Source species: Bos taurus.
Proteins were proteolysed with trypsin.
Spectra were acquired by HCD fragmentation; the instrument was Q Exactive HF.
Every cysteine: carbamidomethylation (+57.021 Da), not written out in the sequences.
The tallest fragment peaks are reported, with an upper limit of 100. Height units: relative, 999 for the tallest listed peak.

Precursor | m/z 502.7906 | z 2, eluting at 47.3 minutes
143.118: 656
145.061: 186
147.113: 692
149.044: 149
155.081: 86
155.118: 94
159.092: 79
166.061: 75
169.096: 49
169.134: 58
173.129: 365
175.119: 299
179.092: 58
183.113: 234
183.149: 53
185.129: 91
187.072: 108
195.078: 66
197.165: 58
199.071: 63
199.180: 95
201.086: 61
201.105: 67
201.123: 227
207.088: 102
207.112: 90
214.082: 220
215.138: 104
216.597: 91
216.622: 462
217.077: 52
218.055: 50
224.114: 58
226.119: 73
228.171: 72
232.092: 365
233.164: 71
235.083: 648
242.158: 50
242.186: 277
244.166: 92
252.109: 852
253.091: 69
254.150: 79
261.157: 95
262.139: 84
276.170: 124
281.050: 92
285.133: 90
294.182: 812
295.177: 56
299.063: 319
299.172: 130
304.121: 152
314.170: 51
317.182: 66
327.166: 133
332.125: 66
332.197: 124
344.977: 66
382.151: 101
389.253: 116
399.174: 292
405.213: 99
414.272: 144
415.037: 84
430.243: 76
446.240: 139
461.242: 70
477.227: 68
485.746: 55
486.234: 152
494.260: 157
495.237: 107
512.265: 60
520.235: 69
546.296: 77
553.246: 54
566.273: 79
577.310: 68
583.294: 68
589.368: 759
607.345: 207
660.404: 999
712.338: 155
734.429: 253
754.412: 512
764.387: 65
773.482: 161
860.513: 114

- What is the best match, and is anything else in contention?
  SGSLASLTLR [0.99]

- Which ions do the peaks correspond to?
  660.404  y6
589.368  y5
232.092  b3
175.119  y1
214.082  b3-H2O
145.061  b2
773.482  y7
327.166  b4-H2O
389.253  y3
860.513  y8

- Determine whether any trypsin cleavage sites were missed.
  No missed cleavages.

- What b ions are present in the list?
  b2 and b3.